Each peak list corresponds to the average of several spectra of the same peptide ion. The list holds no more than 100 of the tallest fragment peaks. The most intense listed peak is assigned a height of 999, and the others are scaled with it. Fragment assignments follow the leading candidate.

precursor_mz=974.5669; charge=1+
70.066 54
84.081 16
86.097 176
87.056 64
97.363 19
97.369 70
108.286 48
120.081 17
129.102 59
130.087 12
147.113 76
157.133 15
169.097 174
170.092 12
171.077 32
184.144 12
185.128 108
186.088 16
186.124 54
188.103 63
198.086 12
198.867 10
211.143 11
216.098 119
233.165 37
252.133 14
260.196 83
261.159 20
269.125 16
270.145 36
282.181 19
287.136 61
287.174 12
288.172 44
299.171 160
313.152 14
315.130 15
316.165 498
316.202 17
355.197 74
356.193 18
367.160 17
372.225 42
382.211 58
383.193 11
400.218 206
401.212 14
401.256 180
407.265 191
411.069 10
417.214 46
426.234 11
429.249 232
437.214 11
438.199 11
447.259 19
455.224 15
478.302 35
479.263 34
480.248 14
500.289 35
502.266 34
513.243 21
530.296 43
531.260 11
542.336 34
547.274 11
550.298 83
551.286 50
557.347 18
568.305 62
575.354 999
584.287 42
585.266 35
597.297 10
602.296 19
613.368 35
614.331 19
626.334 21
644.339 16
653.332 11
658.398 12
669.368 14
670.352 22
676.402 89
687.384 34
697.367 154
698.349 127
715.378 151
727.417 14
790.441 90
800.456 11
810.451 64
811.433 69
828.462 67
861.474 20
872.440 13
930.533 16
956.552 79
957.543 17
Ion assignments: 147.11: y1 | 260.20: y2 | 407.27: y3 | 478.30: y4 | 575.35: y5 | 676.40: y6 | 790.44: y7 | 861.47: y8 | 185.13: b2 | 299.17: b3 | 400.22: b4 | 568.31: b6 | 715.38: b7 | 828.46: b8 | 129.10: y1-H2O | 658.40: y6-H2O | 382.21: b4-H2O | 383.19: b4-NH3 | 479.26: b5-H2O | 480.25: b5-NH3 | 550.30: b6-H2O | 551.29: b6-NH3 | 697.37: b7-H2O | 698.35: b7-NH3 | 810.45: b8-H2O | 811.43: b8-NH3 | 157.13: a2 | 372.23: a4 | 687.38: a7 | 800.46: a8 | 956.55: precursor-H2O | 957.54: precursor-NH3 | 169.10: internal-PA | 186.09: internal-AN | 188.10: internal-NT-CO | 198.09: internal-NT-H2O | 216.10: internal-NT | 233.17: internal-FI-CO | 252.13: internal-TPA-H2O | 261.16: internal-FI | 269.13: internal-ANT-H2O | 270.15: internal-TPA | 287.14: internal-ANT | 313.15: internal-NTP | 316.17: internal-PAF | 417.21: internal-TPAF | 429.25: internal-PAFI | 70.07: P immonium | 84.08: K-NH3 immonium | 86.10: L/I immonium | 87.06: N immonium | 120.08: F immonium
Sequences that fit:
1) IANTPAFIK | 99%
PTMs: none
Cleavages seen: 8 of 8
Residues the ladder does not order: none

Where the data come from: Taxonomy: Escherichia coli. Precursor fragmentation: HCD.